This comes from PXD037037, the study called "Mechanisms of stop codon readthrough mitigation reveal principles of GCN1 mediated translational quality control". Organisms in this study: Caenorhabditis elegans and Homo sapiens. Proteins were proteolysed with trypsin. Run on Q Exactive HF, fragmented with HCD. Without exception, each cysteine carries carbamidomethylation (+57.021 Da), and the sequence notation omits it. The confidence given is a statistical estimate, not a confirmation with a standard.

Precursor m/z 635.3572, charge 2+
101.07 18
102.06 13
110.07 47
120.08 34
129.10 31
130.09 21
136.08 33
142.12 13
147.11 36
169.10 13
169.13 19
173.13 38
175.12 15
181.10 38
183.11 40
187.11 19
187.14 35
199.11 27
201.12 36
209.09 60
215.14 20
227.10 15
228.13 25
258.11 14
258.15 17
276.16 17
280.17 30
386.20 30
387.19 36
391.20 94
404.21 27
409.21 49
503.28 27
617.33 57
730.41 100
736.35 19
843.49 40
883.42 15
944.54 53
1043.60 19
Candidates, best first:
1. EPVTLLNVQEK 99%
Mods: none; Elemental formula: C56H96N14O19; Explained intensity: 70%; Backbone bonds with an ion: 9 of 10; Protein match: Fibronectin type-III domain-containing protein (let-805, Q9UB28); Protein positions: 3088-3098; Taxon: Caenorhabditis elegans; Measured neutral mass: 1268.700 Da
Explained peaks:
y6	730.41
b2-H2O	209.09
y5	617.33
y8	944.54
b4-H2O	409.21
y7	843.49
int VT-H2O	183.11
int VT-CO	173.13
y1	147.11
int VT	201.12
y3-NH3	387.19
int TL-CO	187.14
y1-H2O	129.10
y3-H2O	386.20
y3	404.21
y4	503.28
a2	199.11
int LN	228.13
y1-NH3	130.09
int TL	215.14
y9	1043.60
Q immonium	101.07
y2-H2O	258.15
y2	276.16
b2	227.10
int QE	258.11
a1	102.06